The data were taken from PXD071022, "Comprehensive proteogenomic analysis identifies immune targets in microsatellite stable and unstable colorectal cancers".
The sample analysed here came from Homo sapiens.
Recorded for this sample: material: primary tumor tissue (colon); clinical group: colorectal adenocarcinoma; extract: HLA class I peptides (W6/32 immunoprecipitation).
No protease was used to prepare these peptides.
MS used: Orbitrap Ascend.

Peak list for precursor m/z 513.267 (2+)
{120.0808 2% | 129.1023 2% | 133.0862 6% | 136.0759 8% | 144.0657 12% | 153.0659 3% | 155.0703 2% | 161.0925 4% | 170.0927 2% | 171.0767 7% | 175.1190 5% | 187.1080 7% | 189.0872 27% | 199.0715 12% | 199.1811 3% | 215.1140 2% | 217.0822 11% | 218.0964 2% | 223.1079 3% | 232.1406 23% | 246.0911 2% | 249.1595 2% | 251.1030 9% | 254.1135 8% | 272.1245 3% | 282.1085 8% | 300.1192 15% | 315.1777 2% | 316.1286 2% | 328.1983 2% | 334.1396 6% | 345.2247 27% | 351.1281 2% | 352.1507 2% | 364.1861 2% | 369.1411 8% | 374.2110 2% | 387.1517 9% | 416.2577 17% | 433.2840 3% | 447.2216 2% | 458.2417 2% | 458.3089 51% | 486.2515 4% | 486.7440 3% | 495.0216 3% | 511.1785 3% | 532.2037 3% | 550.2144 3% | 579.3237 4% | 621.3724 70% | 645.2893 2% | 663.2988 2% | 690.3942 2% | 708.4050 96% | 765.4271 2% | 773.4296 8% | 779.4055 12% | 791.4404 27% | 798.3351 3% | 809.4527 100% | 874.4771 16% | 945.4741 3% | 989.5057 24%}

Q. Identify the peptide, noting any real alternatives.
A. DTTSYLIGR (99%)

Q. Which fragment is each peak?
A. 136.0759 -> Y immonium; 175.1190 -> y1; 189.0872 -> a2; 199.0715 -> b2-H2O; 215.1140 -> y2-NH3; 217.0822 -> b2; 223.1079 -> internal SY-CO; 232.1406 -> y2; 251.1030 -> internal SY; 300.1192 -> b3-H2O; 328.1983 -> y3-NH3; 334.1396 -> internal TSY-H2O; 345.2247 -> y3; 352.1507 -> internal TSY; 364.1861 -> internal SYL; 387.1517 -> b4-H2O; 458.3089 -> y4; 550.2144 -> b5-H2O; 621.3724 -> y5; 663.2988 -> b6-H2O; 690.3942 -> y6-H2O; 708.4050 -> y6; 791.4404 -> y7-H2O; 809.4527 -> y7

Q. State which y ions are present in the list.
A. y1, y2, y3, y4, y5, y6 and y7.

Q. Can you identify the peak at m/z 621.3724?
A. m/z 621.3724: y5, the last 5 residues (YLIGR), charge 1+.

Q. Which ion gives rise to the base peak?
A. The m/z 809.4527 peak is y7, meaning the last 7 residues (TSYLIGR), charge 1+.

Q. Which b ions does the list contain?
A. b2.